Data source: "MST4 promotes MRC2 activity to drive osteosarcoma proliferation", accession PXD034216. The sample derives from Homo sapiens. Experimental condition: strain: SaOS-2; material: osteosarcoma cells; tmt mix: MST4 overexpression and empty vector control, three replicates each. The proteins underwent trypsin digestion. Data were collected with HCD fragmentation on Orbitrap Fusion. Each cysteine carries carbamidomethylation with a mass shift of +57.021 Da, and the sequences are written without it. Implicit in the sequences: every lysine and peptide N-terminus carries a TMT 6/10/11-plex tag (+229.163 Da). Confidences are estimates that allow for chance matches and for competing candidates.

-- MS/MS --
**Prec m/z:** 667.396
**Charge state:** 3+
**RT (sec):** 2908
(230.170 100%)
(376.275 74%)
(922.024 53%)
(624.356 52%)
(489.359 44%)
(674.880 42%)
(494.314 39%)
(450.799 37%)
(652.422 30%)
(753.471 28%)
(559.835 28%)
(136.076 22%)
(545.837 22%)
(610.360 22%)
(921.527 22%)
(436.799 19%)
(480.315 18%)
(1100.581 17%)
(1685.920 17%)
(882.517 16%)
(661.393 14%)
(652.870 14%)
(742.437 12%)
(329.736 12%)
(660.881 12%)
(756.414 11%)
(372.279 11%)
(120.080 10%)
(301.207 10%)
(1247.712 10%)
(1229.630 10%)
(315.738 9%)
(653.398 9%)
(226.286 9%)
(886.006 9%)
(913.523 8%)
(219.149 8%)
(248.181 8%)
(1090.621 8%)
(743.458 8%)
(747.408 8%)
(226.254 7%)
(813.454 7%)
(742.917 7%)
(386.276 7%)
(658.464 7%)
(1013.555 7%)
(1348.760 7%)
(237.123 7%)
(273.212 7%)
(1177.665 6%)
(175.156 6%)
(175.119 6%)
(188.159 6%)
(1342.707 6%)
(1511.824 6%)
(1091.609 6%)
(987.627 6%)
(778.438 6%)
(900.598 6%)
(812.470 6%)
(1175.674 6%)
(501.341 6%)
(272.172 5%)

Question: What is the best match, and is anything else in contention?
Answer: AKLESMETYLK
Confidence: near certain

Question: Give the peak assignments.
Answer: y1 376.28; y2 489.36; y3 652.42; y4 753.47; y5 882.52; y6 1013.56; y7 1100.58; y8 1229.63; y9 1342.71; b1 301.21; b2 658.46; b2++ 329.74; b3++ 386.28; b4 900.60; b4++ 450.80; b5 987.63; b5++ 494.31; b6++ 559.84; b7 1247.71; b7++ 624.36; b8 1348.76; b8++ 674.88; b9 1511.82; b9++ 756.41; b9-H2O++ 747.41; a1 273.21; parent-H2O+++ 661.39; immonium Y 136.08; intact tag 230.17

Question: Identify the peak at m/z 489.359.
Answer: The annotation at m/z 489.359 is y2, which stands for the last 2 residues (LK), charge 1+.